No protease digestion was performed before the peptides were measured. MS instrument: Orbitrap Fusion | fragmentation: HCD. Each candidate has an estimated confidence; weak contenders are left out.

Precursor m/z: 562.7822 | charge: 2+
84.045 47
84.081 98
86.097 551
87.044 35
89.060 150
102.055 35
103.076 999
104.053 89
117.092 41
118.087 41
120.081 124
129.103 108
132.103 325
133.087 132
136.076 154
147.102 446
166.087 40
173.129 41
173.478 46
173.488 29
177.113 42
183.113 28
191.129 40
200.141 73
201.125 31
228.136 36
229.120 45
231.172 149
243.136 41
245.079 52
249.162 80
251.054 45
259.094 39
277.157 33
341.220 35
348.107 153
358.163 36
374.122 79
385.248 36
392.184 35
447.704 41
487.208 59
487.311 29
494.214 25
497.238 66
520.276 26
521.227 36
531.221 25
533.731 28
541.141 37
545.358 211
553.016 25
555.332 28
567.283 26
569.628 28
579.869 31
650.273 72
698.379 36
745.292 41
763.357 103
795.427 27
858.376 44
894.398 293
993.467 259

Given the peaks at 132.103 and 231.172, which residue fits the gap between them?
Spacing 99.069 -> valine (V), residue mass 99.068.

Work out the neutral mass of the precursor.
1123.550 Da, the result of (m/z minus 1.00728) times 2.

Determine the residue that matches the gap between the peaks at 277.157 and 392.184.
A residue mass of 115.027, that of aspartate (D), matches the observed gap of 115.027.

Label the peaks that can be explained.
132.103 (y1), 231.172 (y2), 277.157 (b2), 392.184 (b3), 521.227 (b4), 650.273 (b5), 763.357 (b6), 894.398 (b7), 993.467 (b8), 249.162 (a2), 358.163 (int LDE), 374.122 (int DEE), 487.208 (int LDEE), 84.045 (E-H2O immonium), 86.097 (L/I immonium), 102.055 (E immonium), 104.053 (M immonium), 136.076 (Y immonium)

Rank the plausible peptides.
YLDEELMVL
Conf.: very strong

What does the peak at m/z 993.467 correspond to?
The signal at m/z 993.467 corresponds to b8, namely the first 8 residues (YLDEELMV), charge 1+.

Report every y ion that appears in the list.
y1 and y2.

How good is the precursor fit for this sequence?
Referenced to the computed m/z of 562.7808, the error is +2.4 ppm.

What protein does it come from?
LIM domain only protein 7 (LMO7, Q8WWI1), residues 1274 to 1282.